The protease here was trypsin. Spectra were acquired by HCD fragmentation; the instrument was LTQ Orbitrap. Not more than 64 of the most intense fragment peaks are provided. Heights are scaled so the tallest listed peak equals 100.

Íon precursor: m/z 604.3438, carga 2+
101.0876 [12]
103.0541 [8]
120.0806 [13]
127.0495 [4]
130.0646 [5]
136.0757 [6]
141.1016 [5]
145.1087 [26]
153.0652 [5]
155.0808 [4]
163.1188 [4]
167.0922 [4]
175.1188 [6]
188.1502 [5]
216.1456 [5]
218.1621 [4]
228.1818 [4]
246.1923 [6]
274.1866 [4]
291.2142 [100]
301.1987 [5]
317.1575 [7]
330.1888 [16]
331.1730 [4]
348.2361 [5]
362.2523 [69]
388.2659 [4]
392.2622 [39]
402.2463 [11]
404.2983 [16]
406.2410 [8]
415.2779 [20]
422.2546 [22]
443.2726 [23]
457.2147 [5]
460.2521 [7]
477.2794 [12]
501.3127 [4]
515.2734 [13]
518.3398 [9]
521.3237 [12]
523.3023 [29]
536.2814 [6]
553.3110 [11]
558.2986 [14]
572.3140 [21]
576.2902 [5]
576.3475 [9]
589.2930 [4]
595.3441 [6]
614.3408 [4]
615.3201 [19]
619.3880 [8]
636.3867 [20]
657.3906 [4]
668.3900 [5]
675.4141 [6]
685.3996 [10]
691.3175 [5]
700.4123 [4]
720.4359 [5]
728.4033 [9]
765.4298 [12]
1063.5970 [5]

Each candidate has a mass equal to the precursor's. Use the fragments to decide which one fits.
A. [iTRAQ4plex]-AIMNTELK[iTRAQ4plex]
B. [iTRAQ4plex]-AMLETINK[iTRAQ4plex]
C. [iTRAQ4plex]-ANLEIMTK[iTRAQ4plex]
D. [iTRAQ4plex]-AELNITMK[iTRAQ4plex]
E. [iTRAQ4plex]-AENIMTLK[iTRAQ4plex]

Choose C, [iTRAQ4plex]-ANLEIMTK[iTRAQ4plex]. Count the b and y ions that match: 3 for A, 4 for B, 10 for C, 7 for D and 5 for E.

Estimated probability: 90%
Peaks accounted for: 145.1087 whole tag, 188.1502 a1, 216.1456 b1, 274.1866 y1-NH3, 291.2142 y1, 330.1888 b2, 392.2622 y2, 415.2779 a3, 443.2726 b3, 523.3023 y3, 572.3140 b4, 595.3441 p-H2O 2+, 636.3867 y4, 685.3996 b5, 765.4298 y5